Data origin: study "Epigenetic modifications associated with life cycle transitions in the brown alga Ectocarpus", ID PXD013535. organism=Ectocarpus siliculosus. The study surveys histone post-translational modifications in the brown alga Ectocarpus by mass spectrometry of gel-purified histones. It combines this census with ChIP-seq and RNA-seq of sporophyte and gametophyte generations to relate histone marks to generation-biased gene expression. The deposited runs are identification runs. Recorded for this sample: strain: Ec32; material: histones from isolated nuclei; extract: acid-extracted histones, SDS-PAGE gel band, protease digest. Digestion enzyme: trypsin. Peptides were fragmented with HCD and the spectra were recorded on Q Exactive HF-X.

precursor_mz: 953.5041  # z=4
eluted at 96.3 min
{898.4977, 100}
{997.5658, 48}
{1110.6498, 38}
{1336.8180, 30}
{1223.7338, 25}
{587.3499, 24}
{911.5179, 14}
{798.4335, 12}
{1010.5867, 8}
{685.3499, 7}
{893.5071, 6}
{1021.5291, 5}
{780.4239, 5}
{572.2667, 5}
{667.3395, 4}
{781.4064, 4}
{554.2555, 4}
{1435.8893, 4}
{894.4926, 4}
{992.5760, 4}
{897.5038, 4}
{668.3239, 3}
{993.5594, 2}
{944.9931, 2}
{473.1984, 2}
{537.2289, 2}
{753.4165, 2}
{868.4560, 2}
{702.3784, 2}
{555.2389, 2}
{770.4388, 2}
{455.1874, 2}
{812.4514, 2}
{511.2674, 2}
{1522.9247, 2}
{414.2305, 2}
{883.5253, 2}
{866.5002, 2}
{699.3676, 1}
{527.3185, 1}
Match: GLVLDEDRSLASAGGASLPLPPFAIVQDPPPPVTEER (0.60)
Measured neutral mass: 3809.987 Da
Fragment ions: 511.2674 -> y_9²⁺, 944.9931 -> y_17²⁺, 1021.5291 -> y_9